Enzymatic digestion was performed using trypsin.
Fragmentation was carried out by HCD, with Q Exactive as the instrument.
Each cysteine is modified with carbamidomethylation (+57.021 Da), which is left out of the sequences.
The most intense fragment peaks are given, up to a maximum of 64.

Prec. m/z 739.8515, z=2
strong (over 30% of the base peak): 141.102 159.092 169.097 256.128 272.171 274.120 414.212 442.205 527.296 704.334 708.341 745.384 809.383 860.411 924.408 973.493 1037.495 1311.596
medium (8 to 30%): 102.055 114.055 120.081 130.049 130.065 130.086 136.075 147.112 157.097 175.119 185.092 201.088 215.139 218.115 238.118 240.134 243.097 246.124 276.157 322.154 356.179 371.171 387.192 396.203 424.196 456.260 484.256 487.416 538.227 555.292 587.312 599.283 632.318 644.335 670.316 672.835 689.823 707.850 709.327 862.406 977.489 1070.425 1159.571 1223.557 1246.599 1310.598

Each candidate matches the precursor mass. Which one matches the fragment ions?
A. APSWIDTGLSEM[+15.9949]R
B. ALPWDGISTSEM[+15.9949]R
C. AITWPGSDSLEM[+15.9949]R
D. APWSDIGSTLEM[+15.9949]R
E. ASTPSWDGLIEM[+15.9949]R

A.

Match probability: 99%
Marked peaks: 102.055 [E immonium], 141.102 [a2], 157.097 [int PS-CO], 159.092 [W immonium], 169.097 [b2], 175.119 [y1], 185.092 [int PS], 238.118 [b3-H2O], 246.124 [int SW-CO], 256.128 [b3], 274.120 [int SW], 322.154 [y2], 371.171 [int PSW], 414.212 [a4], 424.196 [b4-H2O], 442.205 [b4], 484.256 [int PSWI], 527.296 [a5], 538.227 [y4], 555.292 [b5], 587.312 [y5-CH4SO], 599.283 [int PSWID], 644.335 [y6-CH4SO], 670.316 [b6], 704.334 [y12++], 707.850 [precursor-CH4SO++], 708.341 [y6], 745.384 [y7-CH4SO], 809.383 [y7], 860.411 [y8-CH4SO], 924.408 [y8], 973.493 [y9-CH4SO], 1037.495 [y9], 1159.571 [y10-CH4SO], 1223.557 [y10], 1246.599 [y11-CH4SO], 1310.598 [y11], 1311.596 [y11 M+1]